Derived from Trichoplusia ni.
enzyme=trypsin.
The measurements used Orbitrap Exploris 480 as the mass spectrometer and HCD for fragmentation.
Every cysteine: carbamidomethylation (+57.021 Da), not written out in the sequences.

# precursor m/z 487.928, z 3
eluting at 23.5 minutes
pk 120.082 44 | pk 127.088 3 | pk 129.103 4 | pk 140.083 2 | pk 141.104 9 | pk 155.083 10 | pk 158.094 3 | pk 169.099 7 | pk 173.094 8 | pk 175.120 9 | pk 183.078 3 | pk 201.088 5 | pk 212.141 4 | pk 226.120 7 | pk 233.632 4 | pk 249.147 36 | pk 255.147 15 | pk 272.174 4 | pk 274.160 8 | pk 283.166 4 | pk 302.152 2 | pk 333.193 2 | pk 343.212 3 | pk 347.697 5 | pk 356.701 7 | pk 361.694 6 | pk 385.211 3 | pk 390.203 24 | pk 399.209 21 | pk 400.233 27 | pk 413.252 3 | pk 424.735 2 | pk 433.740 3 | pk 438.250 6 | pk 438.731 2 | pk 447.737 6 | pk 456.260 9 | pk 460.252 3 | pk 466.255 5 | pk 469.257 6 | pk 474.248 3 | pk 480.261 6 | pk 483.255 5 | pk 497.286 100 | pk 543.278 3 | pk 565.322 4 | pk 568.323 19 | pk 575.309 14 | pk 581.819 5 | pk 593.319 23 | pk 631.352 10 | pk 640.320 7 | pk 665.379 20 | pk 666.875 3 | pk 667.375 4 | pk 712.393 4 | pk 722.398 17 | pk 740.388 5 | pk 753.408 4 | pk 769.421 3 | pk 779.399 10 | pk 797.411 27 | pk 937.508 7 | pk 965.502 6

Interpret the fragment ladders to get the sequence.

The neutral mass of the precursor (m/z 487.928, 3+) is 1460.762 Da.

y fragments, read from the C-terminus, starting with one water and one proton (19.018):
y1 175.120: +156.102 = R
y2 272.174: +97.054 = P
y3 343.212: +71.038 = A
y4 400.233: +57.021 = G
y5 497.286: +97.053 = P
y6 568.323: +71.037 = A
y7 665.379: +97.056 = P
y8 722.398: +57.019 = G
The whole peptide (MH+) lies 739.37 above the last y ion, matching a stretch of undetermined residues

The b series goes from the N-terminus, and its starting value is a proton (1.007):
b2 201.088: +200.081 = maybe A + E; order not shown
b4 456.260: +255.172 = maybe R + V; order not shown
b5 593.319: +137.059 = H
b6 740.388: +147.069 = F
b7 797.411: +57.023 = G
b9 965.502: +168.091 = maybe A + P; order not shown

Result: {200.081}{255.172}HFGPAPGAPR, incomplete where a mass is shown.

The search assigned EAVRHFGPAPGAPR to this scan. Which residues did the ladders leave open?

- EA: calculated 200.080, observed 200.081
- VR: calculated 255.170, observed 255.172
Its calculated mass is 1460.764 Da, and the precursor gives 1460.762.

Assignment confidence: 99%
Peak identities:
immonium F 120.082
int. GP-CO 127.088
int. PA-CO 141.104
int. GP 155.083
y(1)-NH3 158.094
int. PA 169.099
a(2) 173.094
y(1) 175.120
b(2)-H2O 183.078
b(2) 201.088
int. GPA 226.120
y(5)^2 249.147
y(2)-NH3 255.147
y(2) 272.174
int. FGP 302.152
y(7)^2 333.193
y(3) 343.212
b(6)-H2O^2 361.694
b(7)-H2O^2 390.203
b(7)^2 399.209
y(4) 400.233
b(4)-H2O 438.250
b(8)-H2O^2 438.731
b(8)^2 447.737
b(4) 456.260
b(9)-H2O^2 474.248
y(5)-NH3 480.261
b(9)^2 483.255
y(5) 497.286
a(5) 565.322
y(6) 568.323
b(5)-H2O 575.309
y(11)^2 581.819
b(5) 593.319
y(12)^2 631.352
y(7) 665.379
y(13)^2 666.875
y(13)^2 isotope 667.375
a(6) 712.393
y(8) 722.398
b(6) 740.388
a(7) 769.421
b(7)-H2O 779.399
b(7) 797.411
a(9) 937.508
b(9) 965.502